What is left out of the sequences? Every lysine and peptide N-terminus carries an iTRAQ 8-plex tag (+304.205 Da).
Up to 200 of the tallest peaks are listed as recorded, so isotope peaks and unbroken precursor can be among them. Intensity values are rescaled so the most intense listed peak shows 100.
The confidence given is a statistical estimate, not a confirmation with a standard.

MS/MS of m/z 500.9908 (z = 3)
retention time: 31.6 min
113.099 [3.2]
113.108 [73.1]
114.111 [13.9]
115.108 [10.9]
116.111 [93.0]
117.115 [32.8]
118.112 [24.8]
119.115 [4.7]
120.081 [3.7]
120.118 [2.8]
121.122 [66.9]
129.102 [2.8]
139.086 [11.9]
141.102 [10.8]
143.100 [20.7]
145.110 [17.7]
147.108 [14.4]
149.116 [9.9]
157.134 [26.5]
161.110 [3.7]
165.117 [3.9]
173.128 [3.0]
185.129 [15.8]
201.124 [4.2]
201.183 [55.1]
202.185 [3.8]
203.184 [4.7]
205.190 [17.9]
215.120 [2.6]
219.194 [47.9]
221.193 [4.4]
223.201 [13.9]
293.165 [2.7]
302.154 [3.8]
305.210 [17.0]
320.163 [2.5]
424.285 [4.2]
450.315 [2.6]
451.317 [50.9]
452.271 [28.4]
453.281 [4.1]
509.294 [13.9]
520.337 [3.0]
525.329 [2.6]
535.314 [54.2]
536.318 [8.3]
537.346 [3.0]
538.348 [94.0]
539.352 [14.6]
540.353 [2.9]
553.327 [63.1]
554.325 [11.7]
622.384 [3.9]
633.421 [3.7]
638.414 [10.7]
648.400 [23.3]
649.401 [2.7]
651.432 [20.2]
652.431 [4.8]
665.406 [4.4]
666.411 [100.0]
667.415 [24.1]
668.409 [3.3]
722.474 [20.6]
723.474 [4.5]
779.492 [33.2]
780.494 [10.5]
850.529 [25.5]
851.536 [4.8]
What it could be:
- FTIIALSK (confidence 99%)
Theoretical neutral mass: 1499.9537 Da | Precursor error: -2.1 ppm | Intensity explained: 74% | Bonds covered: 6 of 7 | Protein: Ubiquitin carboxyl-terminal hydrolase (A0A3Q1FN81) | Location: 222-229 | Measured neutral mass: 1499.951 Da
Matched peaks: 113.108 tag reporter; 114.111 tag reporter; 115.108 tag reporter; 116.111 tag reporter; 117.115 tag reporter; 118.112 tag reporter; 119.115 tag reporter; 120.118 tag reporter; 121.122 tag reporter; 157.134 int(IA-CO); 173.128 int(LS-CO); 185.129 int(IA); 201.124 int(LS); 305.210 tag ion; 424.285 a1; 451.317 y1; 520.337 y2-H2O; 525.329 a2; 535.314 b2-H2O; 536.318 b2-H2O iso1; 538.348 y2; 539.352 y2 iso1; 540.353 y2 iso2; 553.327 b2; 633.421 y3-H2O; 638.414 a3; 648.400 b3-H2O; 649.401 b3-H2O iso1; 651.432 y3; 652.431 y3 iso1; 666.411 b3; 667.415 b3 iso1; 722.474 y4; 723.474 y4 iso1; 779.492 b4; 780.494 b4 iso1; 850.529 b5; 851.536 b5 iso1

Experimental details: This one is from Acanthochromis polyacanthus. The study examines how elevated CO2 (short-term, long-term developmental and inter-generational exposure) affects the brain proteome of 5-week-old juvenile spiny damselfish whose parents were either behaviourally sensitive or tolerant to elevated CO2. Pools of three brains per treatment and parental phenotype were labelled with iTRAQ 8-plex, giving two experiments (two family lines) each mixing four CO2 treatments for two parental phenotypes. Sample details: material: whole brain; time: juvenile, 5 weeks old; extract: protein, tryptic peptides, SCX fractionated; mixed channels: control and elevated CO2 (short-term, long-term, inter-generational) for sensitive and tolerant parental phenotypes. Proteins were cut into peptides with trypsin. What were the spectra measured on? Q Exactive HF.